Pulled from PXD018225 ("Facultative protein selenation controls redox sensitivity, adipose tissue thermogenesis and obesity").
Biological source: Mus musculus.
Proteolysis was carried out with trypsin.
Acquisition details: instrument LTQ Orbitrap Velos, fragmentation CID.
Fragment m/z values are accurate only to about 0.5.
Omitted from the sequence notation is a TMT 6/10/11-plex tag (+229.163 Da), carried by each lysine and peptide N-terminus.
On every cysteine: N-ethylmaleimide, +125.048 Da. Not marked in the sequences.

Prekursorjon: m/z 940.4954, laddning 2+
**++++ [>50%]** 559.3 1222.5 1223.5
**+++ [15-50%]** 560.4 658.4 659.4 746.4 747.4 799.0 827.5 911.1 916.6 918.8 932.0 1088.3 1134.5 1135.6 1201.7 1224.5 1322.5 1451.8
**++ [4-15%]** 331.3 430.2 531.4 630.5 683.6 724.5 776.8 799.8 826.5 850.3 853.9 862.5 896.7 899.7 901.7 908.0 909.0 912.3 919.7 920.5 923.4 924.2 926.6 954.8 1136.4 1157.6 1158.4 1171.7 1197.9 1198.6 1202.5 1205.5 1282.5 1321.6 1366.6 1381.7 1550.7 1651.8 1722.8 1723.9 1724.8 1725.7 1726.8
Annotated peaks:
* 331.3 = b1+
* 430.2 = b2+
* 531.4 = a3+
* 559.3 = b3+
* 560.4 = b3+ M+1
* 630.5 = a4+
* 658.4 = b4+
* 746.4 = y6+
* 1134.5 = b8+
* 1205.5 = y10-NH3+
* 1222.5 = y10+
* 1321.6 = y11+
Rank 1: TVEVPTYDFVTHSR (90%)
Theoretical neutral mass: 1878.9679 Da | Error: +4.5 ppm | Explained intensity: 28% | Bonds covered: 5 of 13 | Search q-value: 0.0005